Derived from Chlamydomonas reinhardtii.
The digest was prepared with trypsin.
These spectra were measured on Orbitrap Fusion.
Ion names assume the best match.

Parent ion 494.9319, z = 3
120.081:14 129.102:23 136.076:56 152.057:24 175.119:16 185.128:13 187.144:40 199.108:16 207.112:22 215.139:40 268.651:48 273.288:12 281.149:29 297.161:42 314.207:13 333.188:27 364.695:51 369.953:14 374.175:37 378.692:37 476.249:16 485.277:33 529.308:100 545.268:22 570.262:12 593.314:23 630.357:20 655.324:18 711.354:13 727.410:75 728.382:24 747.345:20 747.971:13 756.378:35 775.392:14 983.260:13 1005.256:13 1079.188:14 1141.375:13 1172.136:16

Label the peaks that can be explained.
175.119 y1+, 529.308 y5+, 630.357 y6+, 727.410 y7+, 268.651 b4++, 593.314 b5+, 297.161 b5++, 756.378 b6+, 378.692 b6++, 655.324 y12-NH3++, 728.382 a6+, 199.108 int. PT, 136.076 imm. Y

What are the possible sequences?
RIEHGYPTPSLGR
Conf.: almost certain

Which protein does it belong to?
Adrenodoxin reductase (EZY10, A2PZC1), residues 418 to 430; number of other genes with the same peptide: 1.

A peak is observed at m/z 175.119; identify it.
The ion y1+ accounts for m/z 175.119: the last residue (R), charge 1+.

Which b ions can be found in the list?
b4, b5 and b6.

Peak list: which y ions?
y1, y5, y6 and y7.